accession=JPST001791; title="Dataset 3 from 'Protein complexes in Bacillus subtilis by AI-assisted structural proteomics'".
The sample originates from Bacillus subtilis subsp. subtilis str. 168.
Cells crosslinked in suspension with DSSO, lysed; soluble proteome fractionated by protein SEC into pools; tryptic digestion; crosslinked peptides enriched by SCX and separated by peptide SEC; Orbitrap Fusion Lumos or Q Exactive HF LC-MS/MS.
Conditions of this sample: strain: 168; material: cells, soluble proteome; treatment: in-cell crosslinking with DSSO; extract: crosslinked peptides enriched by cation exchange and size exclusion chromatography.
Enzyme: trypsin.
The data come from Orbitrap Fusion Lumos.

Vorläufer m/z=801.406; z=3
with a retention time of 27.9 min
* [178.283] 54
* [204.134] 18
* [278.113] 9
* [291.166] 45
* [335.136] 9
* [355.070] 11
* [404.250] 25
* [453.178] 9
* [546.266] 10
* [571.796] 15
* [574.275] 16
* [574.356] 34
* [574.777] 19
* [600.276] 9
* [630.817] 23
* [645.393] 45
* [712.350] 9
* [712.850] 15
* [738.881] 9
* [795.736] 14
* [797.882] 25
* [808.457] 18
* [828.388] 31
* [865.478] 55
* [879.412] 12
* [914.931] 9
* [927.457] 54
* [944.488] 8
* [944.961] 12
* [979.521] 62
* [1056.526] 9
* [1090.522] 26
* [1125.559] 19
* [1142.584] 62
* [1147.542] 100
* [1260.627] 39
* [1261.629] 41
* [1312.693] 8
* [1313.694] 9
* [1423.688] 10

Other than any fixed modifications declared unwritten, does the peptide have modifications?
The answer is no.

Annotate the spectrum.
204.134 = y2, 291.166 = y3, 404.250 = y4, 574.356 = y6, 645.393 = y7, 808.457 = y8, 865.478 = y9, 979.521 = y10, 1142.584 = y11, 571.796 = y11 2+, 1312.693 = y13, 600.276 = b5, 828.388 = b7, 927.457 = b8, 1090.522 = b9, 1147.542 = b10, 574.275 = b10 2+, 1260.627 = b11, 630.817 = b11 2+, 1423.688 = b12, 712.350 = b12 2+, 797.882 = b14 2+, 879.412 = b15 2+, 914.931 = b16 2+, 1056.526 = b19 2+, 1125.559 = y11-NH3, 795.736 = precursor-NH3 3+, 278.113 = int. YN, 335.136 = int. YNG, 574.777 = b10 2+ 13C, 712.850 = b12 2+ 13C, 1261.629 = b11 13C, 1313.694 = y13 13C

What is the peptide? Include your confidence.
1. AIYHDVEVYGIYNGYAGLISGK	99%